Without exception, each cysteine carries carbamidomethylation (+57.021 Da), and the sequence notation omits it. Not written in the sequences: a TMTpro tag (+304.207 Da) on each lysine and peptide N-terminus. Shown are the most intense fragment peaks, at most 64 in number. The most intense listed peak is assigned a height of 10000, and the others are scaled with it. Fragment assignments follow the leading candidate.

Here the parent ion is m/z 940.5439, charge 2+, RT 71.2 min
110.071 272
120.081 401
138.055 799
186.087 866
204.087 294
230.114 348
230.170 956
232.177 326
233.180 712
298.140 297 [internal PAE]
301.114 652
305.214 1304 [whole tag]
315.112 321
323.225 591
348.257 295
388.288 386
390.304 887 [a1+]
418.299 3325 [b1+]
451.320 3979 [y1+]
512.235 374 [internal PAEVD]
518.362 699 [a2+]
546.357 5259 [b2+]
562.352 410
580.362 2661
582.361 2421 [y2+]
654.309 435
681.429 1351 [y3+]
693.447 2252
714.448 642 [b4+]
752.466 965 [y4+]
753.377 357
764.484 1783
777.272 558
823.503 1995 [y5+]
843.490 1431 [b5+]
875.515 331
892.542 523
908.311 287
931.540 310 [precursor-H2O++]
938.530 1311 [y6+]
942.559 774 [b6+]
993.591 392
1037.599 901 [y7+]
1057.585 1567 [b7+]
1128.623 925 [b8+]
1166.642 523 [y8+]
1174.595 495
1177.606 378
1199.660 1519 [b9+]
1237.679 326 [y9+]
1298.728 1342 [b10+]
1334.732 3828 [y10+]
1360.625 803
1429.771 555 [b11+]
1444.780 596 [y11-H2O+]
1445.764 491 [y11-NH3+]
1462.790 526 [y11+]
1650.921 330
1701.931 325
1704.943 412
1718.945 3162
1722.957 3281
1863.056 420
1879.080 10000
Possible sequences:
- LQPAEVDAAVMK: 0.99
Modifications: only the fixed ones
Molecular formula: C71[13C]14H144N16[15N]4O24S
Calculated mass: 1879.0734 Da
Precursor error: -0.1 ppm
Explained intensity: 52%
Protein: Zinc finger ZZ-type and EF-hand domain containing 1 (Zzef1, D3ZG78)
Taxon: Rattus norvegicus
Observed mass: 1879.073 Da
Stretches of unproven order: none

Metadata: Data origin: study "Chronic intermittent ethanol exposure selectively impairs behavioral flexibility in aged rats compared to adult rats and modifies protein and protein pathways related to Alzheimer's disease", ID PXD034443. The origin of the sample is Rattus norvegicus. Sample details: material: hippocampus; time: aged (70 weeks old at start); tmt mix: ethanol gavage and water gavage rats; fraction: 2. Proteins were proteolysed with trypsin. Instrument of acquisition: Q Exactive HF.